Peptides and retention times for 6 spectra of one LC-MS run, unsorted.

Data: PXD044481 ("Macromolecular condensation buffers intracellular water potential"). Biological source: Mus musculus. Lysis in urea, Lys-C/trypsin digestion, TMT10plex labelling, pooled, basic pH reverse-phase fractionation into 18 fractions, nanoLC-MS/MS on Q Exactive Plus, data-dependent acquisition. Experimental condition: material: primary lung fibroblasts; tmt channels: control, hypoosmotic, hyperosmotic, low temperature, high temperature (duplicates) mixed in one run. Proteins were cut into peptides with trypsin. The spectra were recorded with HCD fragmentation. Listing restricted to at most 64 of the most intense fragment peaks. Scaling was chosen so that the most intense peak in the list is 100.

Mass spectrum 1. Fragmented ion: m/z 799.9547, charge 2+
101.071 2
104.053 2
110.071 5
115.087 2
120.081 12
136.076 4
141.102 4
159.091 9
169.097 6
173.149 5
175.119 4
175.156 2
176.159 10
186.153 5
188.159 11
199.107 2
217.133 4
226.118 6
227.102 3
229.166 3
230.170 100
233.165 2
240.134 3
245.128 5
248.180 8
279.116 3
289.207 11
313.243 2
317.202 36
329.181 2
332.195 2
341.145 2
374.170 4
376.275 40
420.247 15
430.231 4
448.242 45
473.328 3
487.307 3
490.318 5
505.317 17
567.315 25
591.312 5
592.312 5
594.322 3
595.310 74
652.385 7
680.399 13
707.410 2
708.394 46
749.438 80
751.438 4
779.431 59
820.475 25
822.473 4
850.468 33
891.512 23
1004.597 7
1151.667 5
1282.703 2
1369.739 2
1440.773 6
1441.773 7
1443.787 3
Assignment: [TMT6plex]-SMFIAAPFEK[TMT6plex] (high)
Assignments:
101.071 2 ?
104.053 2 immonium M
110.071 5 ?
115.087 2 ?
120.081 12 immonium F
136.076 4 ?
141.102 4 AP-CO internal
159.091 9 ?
169.097 6 AP internal
173.149 5 ?
175.119 4 ?
175.156 2 ?
176.159 10 ?
186.153 5 ?
188.159 11 ?
199.107 2 ?
217.133 4 PF-CO internal
226.118 6 ?
227.102 3 ?
229.166 3 ?
230.170 100 intact tag
233.165 2 ?
240.134 3 AAP internal
245.128 5 PF internal
248.180 8 ?
279.116 3 MF internal
289.207 11 a1
313.243 2 ?
317.202 36 b1
329.181 2 ?
332.195 2 FIA internal
341.145 2 ?
374.170 4 PFE internal
376.275 40 y1
420.247 15 a2
430.231 4 b2-H2O
448.242 45 b2
473.328 3 ?
487.307 3 y2-H2O
490.318 5 ?
505.317 17 y2
567.315 25 a3
591.312 5 ?
592.312 5 ?
594.322 3 ?
595.310 74 b3
652.385 7 y3
680.399 13 a4
707.410 2 ?
708.394 46 b4
749.438 80 y4
751.438 4 a5
779.431 59 b5
820.475 25 y5
822.473 4 a6
850.468 33 b6
891.512 23 y6
1004.597 7 y7
1151.667 5 y8
1282.703 2 y9
1369.739 2 ?
1440.773 6 ?
1441.773 7 ?
1443.787 3 ?
RT: 138.5 min

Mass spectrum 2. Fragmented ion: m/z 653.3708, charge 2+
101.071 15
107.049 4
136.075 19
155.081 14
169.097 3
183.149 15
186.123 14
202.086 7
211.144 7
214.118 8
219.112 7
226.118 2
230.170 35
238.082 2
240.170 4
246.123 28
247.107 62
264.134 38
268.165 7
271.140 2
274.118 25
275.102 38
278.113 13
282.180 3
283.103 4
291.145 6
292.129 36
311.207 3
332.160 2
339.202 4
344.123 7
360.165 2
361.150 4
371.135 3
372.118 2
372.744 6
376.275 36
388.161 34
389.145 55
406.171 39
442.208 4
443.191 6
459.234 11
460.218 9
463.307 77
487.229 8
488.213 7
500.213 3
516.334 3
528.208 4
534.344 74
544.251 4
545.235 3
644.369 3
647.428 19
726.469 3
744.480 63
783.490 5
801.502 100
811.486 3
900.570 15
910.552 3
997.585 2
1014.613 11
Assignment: QYNVGPLASK[TMT6plex] (high)
Assignments:
101.071 15 a1
107.049 4 ?
136.075 19 immonium Y
155.081 14 GP internal
169.097 3 ?
183.149 15 PL-CO internal
186.123 14 NV-CO internal
202.086 7 ?
211.144 7 PL internal
214.118 8 NV internal
219.112 7 ?
226.118 2 ?
230.170 35 intact tag
238.082 2 ?
240.170 4 ?
246.123 28 ?
247.107 62 ?
264.134 38 a2
268.165 7 GPL internal
271.140 2 NVG internal
274.118 25 b2-H2O
275.102 38 b2-NH3
278.113 13 YN internal
282.180 3 PLA internal
283.103 4 ?
291.145 6 ?
292.129 36 b2
311.207 3 ?
332.160 2 ?
339.202 4 GPLA internal
344.123 7 ?
360.165 2 ?
361.150 4 ?
371.135 3 ?
372.118 2 ?
372.744 6 y5++
376.275 36 y1
388.161 34 b3-H2O
389.145 55 b3-NH3
406.171 39 b3
442.208 4 ?
443.191 6 ?
459.234 11 ?
460.218 9 ?
463.307 77 y2
487.229 8 b4-H2O
488.213 7 b4-NH3
500.213 3 ?
516.334 3 y3-H2O
528.208 4 ?
534.344 74 y3
544.251 4 b5-H2O
545.235 3 b5-NH3
644.369 3 parent-H2O++
647.428 19 y4
726.469 3 y5-H2O
744.480 63 y5
783.490 5 y6-H2O
801.502 100 y6
811.486 3 ?
900.570 15 y7
910.552 3 ?
997.585 2 y8-NH3
1014.613 11 y8
RT: 75.1 min

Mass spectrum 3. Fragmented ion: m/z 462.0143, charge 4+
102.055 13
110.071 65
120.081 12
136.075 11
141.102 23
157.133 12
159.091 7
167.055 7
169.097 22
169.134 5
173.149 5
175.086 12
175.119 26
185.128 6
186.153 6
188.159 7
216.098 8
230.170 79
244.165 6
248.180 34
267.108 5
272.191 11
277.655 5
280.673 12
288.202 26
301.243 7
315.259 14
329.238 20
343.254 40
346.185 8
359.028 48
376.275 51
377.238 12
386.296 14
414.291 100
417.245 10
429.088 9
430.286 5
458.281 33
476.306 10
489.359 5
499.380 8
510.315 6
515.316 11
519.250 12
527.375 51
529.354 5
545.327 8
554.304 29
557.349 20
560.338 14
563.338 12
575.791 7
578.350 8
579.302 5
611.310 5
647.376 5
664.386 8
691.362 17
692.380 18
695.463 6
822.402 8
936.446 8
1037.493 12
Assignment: [TMT6plex]-LALPALTNMHHELR (high)
Assignments:
102.055 13 immonium E
110.071 65 immonium H
120.081 12 ?
136.075 11 ?
141.102 23 PA-CO internal
157.133 12 AL-CO internal
159.091 7 ?
167.055 7 ?
169.097 22 PA internal
169.134 5 ?
173.149 5 ?
175.086 12 ?
175.119 26 y1
185.128 6 AL internal
186.153 6 ?
188.159 7 ?
216.098 8 TN internal
230.170 79 intact tag
244.165 6 ?
248.180 34 ?
267.108 5 HE internal
272.191 11 ?
277.655 5 y4++
280.673 12 ?
288.202 26 y2
301.243 7 ?
315.259 14 a1
329.238 20 ?
343.254 40 b1
346.185 8 y5++
359.028 48 ?
376.275 51 ?
377.238 12 ?
386.296 14 a2
414.291 100 b2
417.245 10 y3
429.088 9 ?
430.286 5 ?
458.281 33 ?
476.306 10 ?
489.359 5 ?
499.380 8 a3
510.315 6 ?
515.316 11 ?
519.250 12 y8++
527.375 51 b3
529.354 5 ?
545.327 8 ?
554.304 29 y4
557.349 20 ?
560.338 14 ?
563.338 12 ?
575.791 7 y9++
578.350 8 ?
579.302 5 ?
611.310 5 y10++
647.376 5 ?
664.386 8 ?
691.362 17 y5
692.380 18 ?
695.463 6 b5
822.402 8 y6
936.446 8 y7
1037.493 12 y8
RT: 115.2 min

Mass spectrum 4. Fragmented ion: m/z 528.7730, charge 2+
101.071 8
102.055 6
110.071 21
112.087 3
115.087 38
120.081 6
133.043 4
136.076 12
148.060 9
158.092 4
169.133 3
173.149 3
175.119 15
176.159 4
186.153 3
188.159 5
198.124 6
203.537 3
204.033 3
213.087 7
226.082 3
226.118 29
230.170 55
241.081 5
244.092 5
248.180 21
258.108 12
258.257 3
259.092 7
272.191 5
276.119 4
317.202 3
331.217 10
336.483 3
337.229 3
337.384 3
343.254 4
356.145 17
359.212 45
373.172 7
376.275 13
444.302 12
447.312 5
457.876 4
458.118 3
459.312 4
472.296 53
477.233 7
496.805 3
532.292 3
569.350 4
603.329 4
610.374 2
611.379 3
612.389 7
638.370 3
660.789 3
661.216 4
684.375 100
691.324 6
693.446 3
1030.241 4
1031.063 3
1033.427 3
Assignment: [TMT6plex]-ELPDPQE (high)
Assignments:
101.071 8 immonium Q
102.055 6 immonium E
110.071 21 ?
112.087 3 ?
115.087 38 ?
120.081 6 ?
133.043 4 ?
136.076 12 ?
148.060 9 y1
158.092 4 ?
169.133 3 ?
173.149 3 ?
175.119 15 ?
176.159 4 ?
186.153 3 ?
188.159 5 ?
198.124 6 PQ-CO internal
203.537 3 ?
204.033 3 ?
213.087 7 PD internal
226.082 3 ?
226.118 29 PQ internal
230.170 55 intact tag
241.081 5 ?
244.092 5 ?
248.180 21 ?
258.108 12 y2-H2O
258.257 3 ?
259.092 7 y2-NH3
272.191 5 ?
276.119 4 y2
317.202 3 ?
331.217 10 a1
336.483 3 ?
337.229 3 ?
337.384 3 ?
343.254 4 ?
356.145 17 y3-NH3
359.212 45 b1
373.172 7 y3
376.275 13 ?
444.302 12 a2
447.312 5 ?
457.876 4 ?
458.118 3 ?
459.312 4 ?
472.296 53 b2
477.233 7 ?
496.805 3 ?
532.292 3 ?
569.350 4 b3
603.329 4 ?
610.374 2 ?
611.379 3 ?
612.389 7 ?
638.370 3 ?
660.789 3 ?
661.216 4 ?
684.375 100 b4
691.324 6 ?
693.446 3 ?
1030.241 4 ?
1031.063 3 ?
1033.427 3 ?
RT: 64.9 min

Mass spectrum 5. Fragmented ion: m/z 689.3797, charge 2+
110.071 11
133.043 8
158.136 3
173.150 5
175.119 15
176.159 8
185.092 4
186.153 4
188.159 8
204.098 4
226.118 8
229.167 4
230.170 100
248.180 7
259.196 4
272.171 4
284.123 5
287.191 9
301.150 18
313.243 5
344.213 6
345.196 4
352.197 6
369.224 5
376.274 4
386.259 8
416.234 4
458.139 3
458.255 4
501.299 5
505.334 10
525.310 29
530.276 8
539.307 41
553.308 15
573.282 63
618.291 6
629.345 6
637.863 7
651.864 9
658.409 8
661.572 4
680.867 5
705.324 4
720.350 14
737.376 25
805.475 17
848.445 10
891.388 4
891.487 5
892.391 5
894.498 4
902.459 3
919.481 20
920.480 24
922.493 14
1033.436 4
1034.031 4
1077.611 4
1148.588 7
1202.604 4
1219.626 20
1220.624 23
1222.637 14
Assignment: [TMT6plex]-GGGGDFK[TMT6plex]PQG (high)
Assignments:
110.071 11 ?
133.043 8 ?
158.136 3 ?
173.150 5 ?
175.119 15 ?
176.159 8 ?
185.092 4 ?
186.153 4 ?
188.159 8 ?
204.098 4 y2
226.118 8 ?
229.167 4 ?
230.170 100 intact tag
248.180 7 ?
259.196 4 a1
272.171 4 ?
284.123 5 y3-NH3
287.191 9 b1
301.150 18 y3
313.243 5 ?
344.213 6 b2
345.196 4 ?
352.197 6 ?
369.224 5 ?
376.274 4 ?
386.259 8 ?
416.234 4 ?
458.139 3 ?
458.255 4 b4
501.299 5 ?
505.334 10 ?
525.310 29 ?
530.276 8 ?
539.307 41 b7++
553.308 15 ?
573.282 63 b5
618.291 6 ?
629.345 6 ?
637.863 7 ?
651.864 9 b9++
658.409 8 y4
661.572 4 ?
680.867 5 parent-NH3++
705.324 4 ?
720.350 14 b6
737.376 25 ?
805.475 17 y5
848.445 10 ?
891.388 4 ?
891.487 5 ?
892.391 5 ?
894.498 4 ?
902.459 3 ?
919.481 20 ?
920.480 24 ?
922.493 14 ?
1033.436 4 ?
1034.031 4 ?
1077.611 4 b7
1148.588 7 ?
1202.604 4 ?
1219.626 20 ?
1220.624 23 ?
1222.637 14 ?
RT: 56.5 min

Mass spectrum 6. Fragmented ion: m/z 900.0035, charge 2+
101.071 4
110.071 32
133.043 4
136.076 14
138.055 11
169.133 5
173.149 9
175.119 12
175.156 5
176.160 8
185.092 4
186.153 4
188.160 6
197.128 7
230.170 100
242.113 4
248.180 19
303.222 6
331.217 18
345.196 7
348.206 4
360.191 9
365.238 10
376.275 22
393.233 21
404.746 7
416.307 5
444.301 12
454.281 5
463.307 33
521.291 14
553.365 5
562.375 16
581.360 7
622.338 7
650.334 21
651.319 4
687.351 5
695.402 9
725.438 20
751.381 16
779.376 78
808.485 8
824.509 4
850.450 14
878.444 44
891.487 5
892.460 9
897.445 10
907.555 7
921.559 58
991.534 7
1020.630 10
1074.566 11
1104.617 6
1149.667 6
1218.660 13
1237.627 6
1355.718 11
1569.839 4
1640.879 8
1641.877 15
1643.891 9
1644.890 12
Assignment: [TMT6plex]-TLHNLVIQYAGQGR (fairly high)
Assignments:
101.071 4 immonium Q
110.071 32 immonium H
133.043 4 ?
136.076 14 immonium Y
138.055 11 ?
169.133 5 ?
173.149 9 ?
175.119 12 y1
175.156 5 ?
176.160 8 ?
185.092 4 ?
186.153 4 ?
188.160 6 ?
197.128 7 ?
230.170 100 intact tag
242.113 4 ?
248.180 19 ?
303.222 6 a1
331.217 18 b1
345.196 7 ?
348.206 4 ?
360.191 9 ?
365.238 10 ?
376.275 22 ?
393.233 21 ?
404.746 7 ?
416.307 5 a2
444.301 12 b2
454.281 5 ?
463.307 33 ?
521.291 14 ?
553.365 5 a3
562.375 16 ?
581.360 7 b3
622.338 7 ?
650.334 21 ?
651.319 4 y6
687.351 5 ?
695.402 9 b4
725.438 20 ?
751.381 16 ?
779.376 78 y7
808.485 8 b5
824.509 4 ?
850.450 14 ?
878.444 44 ?
891.487 5 parent-NH3++
892.460 9 y8
897.445 10 ?
907.555 7 b6
921.559 58 ?
991.534 7 y9
1020.630 10 b7
1074.566 11 ?
1104.617 6 y10
1149.667 6 ?
1218.660 13 y11
1237.627 6 ?
1355.718 11 y12
1569.839 4 ?
1640.879 8 ?
1641.877 15 ?
1643.891 9 ?
1644.890 12 ?
Probably mixed in: [TMT6plex]-YQEEVPVYVSK[TMT6plex] [z=2] - y1 376.275, y2 463.307, b2 521.291, y3 562.375, b3 650.334, y4 725.438, y5 824.509, b5 878.444, y6 921.559, b7 1074.566, y8 1149.667, b8 1237.627
RT: 99.8 min